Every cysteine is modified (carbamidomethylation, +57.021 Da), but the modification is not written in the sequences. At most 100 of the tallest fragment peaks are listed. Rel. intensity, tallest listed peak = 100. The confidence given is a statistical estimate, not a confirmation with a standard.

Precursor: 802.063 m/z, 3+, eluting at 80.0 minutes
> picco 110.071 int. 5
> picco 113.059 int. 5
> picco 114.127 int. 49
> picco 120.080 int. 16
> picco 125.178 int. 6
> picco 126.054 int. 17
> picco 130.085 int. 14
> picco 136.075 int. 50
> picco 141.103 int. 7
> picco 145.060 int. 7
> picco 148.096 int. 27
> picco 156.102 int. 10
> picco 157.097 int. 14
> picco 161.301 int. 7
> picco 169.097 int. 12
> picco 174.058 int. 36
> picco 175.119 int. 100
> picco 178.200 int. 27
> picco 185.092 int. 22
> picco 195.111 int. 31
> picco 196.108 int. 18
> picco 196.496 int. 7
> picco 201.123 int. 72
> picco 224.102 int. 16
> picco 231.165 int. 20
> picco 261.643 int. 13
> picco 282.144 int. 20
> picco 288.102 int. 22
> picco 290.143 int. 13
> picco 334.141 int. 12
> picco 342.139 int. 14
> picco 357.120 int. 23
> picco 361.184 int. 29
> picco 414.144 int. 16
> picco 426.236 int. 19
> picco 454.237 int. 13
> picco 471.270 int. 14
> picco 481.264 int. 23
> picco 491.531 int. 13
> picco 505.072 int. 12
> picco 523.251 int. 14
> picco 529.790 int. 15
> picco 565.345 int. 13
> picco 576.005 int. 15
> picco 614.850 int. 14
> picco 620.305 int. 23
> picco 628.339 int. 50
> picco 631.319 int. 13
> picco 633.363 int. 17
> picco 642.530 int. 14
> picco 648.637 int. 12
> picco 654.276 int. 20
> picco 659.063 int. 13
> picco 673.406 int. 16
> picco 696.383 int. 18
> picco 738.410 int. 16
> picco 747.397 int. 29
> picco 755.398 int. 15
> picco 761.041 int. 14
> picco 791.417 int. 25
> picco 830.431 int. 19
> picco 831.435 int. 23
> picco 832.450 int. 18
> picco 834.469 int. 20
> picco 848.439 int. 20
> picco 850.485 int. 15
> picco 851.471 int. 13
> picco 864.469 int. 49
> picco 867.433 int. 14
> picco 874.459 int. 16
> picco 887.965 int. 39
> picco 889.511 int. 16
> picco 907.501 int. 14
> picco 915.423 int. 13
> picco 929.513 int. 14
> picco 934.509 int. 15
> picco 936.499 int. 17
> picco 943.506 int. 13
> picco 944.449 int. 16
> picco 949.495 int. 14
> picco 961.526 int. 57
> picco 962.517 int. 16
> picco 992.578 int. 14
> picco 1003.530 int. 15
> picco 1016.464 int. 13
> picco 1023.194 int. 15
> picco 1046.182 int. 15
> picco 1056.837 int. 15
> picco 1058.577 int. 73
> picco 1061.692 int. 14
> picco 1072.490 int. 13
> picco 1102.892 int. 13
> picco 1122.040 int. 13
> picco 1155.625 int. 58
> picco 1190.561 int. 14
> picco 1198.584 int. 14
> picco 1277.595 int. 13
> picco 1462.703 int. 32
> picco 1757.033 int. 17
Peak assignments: 175.119 y1 +R, 471.270 y4 +PQA, 696.383 y6 +PQ, 864.469 y8 +PA, 961.526 y9 +P, 481.264 y9(2+), 1058.577 y10 +P, 529.790 y10(2+), 1155.625 y11 +P, 747.397 y15(2+), 887.965 y18(2+) +PPS, 936.499 y19(2+) +P, 174.058 b1 +(ac)-M, 288.102 b2 +N, 454.237 y4-NH3, 830.431 y17-H2O(2+), 357.120 b3-H2O, 414.144 b4-H2O, 282.144 int. PPS, 523.251 int. PPSPSG
Best hit: (ac)-MNSGTPPPSPSGPPPPPAPQPQAR - near certain
Elemental formula: C105H162N30O33S
Explained intensity: 32%
Backbone bonds with an ion: 12 of 23
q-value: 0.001
Protein's organism: Mus musculus
Precursor neutral mass: 2403.167 Da
Stretches of unproven order: S3-T5, P7-S9, P10-P13, P17-A18, P19-Q20, P21-A23

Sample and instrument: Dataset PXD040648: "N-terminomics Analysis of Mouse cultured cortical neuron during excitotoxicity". Organism: Mus musculus. RIPA lysates, acetone precipitation, reduction/alkylation, light/heavy formaldehyde dimethylation, 1:1 mixing, trypsin digestion, polyglycerol-aldehyde negative selection of N-terminal peptides (TAILS), SDB-RPS desalting, fractionation, LC-MS/MS on LTQ-Orbitrap. Experimental condition: strain: C57BL/6; material: primary cortical neurons (embryonic, 7 days in vitro); medium: neurobasal medium with B27; extract: N-terminal peptide enrichment (TAILS); fraction: fraction 1. Digestion was done with trypsin. MS/MS on LTQ Orbitrap, fragmentation by HCD.